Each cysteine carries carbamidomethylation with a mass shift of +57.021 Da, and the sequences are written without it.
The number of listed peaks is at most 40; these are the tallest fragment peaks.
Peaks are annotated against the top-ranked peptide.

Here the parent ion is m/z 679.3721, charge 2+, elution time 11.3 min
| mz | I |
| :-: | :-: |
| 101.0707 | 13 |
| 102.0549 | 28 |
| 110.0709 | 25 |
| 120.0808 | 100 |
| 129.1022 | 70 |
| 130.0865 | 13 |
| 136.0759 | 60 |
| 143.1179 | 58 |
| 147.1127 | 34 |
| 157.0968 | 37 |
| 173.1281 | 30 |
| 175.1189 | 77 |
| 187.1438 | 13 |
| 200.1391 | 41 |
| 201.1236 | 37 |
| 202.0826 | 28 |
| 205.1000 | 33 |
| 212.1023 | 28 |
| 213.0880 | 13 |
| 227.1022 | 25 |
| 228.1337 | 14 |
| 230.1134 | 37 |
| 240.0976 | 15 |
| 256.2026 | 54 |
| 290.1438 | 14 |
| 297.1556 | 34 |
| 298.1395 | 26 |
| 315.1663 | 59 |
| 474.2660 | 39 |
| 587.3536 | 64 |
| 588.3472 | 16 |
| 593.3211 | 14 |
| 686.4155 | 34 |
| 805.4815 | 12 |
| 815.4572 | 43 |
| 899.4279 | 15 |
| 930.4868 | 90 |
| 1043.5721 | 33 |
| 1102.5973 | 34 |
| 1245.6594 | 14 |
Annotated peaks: y1 +R 175.12 | y2 +D 290.14 | y4 +AL 474.27 | y5 +L 587.35 | y6 +V 686.42 | y7 +E 815.46 | y8 +D 930.49 | y9 +L 1043.57 | b2 +LS 201.12 | b3 +N 315.17 | b3-H2O 297.16 | b3-NH3 298.14 | a2 173.13 | NL-CO internal 200.14 | SN internal 202.08 | NL internal 228.13 | immonium E 102.05
Possible sequences:
  LSNLDEVLALDR - 0.99
PTMs: none; Precursor mass error: +3.5 ppm; Bonds covered: 9 of 11; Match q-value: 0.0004; Source protein: 1-deoxy-D-xylulose 5-phosphate reductoisomerase (dxr, A0AAE7PHT5); Protein positions: 345-356; Protein's organism: Helicobacter pylori; Measured neutral mass: 1356.730 Da

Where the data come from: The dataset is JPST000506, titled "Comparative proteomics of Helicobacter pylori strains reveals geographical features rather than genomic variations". Conditions of this sample: organism: Helicobacter pylori. The digesting enzyme was trypsin.